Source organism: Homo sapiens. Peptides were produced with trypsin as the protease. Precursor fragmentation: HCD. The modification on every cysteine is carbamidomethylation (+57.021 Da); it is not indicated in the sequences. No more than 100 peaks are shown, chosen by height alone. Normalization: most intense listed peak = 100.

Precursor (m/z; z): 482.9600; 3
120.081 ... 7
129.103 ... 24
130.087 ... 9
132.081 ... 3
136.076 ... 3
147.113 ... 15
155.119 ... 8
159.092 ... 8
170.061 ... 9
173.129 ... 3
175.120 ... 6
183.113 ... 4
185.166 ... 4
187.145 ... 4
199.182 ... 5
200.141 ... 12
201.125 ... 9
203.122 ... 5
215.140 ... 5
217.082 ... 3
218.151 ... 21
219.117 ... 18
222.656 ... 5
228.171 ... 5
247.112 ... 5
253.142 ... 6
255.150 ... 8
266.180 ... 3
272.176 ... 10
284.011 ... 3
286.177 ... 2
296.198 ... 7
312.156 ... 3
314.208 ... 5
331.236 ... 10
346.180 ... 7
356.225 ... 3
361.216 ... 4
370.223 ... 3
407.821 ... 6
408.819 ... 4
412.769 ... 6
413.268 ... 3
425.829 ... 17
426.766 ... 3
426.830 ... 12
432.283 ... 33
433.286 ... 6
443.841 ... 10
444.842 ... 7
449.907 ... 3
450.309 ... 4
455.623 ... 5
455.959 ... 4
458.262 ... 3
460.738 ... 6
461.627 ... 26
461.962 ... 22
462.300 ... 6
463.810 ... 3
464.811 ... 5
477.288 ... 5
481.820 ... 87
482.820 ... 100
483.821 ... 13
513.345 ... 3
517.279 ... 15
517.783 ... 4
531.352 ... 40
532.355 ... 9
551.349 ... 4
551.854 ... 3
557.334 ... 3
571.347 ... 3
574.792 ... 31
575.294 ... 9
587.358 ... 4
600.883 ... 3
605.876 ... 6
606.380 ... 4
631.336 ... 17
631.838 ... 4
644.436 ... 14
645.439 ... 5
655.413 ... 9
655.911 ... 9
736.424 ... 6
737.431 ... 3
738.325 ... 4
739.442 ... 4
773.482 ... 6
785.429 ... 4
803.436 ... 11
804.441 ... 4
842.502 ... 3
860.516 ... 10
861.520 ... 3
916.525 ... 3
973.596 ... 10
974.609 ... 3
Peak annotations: 147.113 is y1; 218.151 is y2; 331.236 is y3; 432.283 is y4; 531.352 is y5; 266.180 is y5²⁺; 644.436 is y6; 773.482 is y7; 860.516 is y8; 973.596 is y9; 551.349 is y10²⁺; 600.883 is y11²⁺; 247.112 is b2; 346.180 is b3; 587.358 is b5; 803.436 is b7; 916.525 is b8; 129.103 is y1-H2O; 130.087 is y1-NH3; 200.141 is y2-H2O; 201.125 is y2-NH3; 314.208 is y3-NH3; 513.345 is y5-H2O; 842.502 is y8-H2O; 183.113 is b2-CH4SO; 739.442 is b7-CH4SO; 785.429 is b7-H2O; 219.117 is a2; 461.627 is p-CH4SO³⁺; 477.288 is p-NH3³⁺; 286.177 is int(TLA); 458.262 is int(KLSE); 433.286 is y4 13C; 461.962 is p-CH4SO³⁺ 13C; 462.300 is p-CH4SO³⁺ 13C2; 532.355 is y5 13C; 551.854 is y10²⁺ 13C; 645.439 is y6 13C; 804.441 is b7 13C; 861.520 is y8 13C
Peptide call: M(+15.99)VVKLSEIVTLAK 0.99
Formula: C65H119N15O19S; Intensity explained: 41%; Protein: Succinate--CoA ligase [ADP-forming] subunit beta, mitochondrial (SUCLA2, Q9P2R7); Position in protein: 439-451; Observed mass: 1445.858 Da; Order not shown by the fragments: M1-V2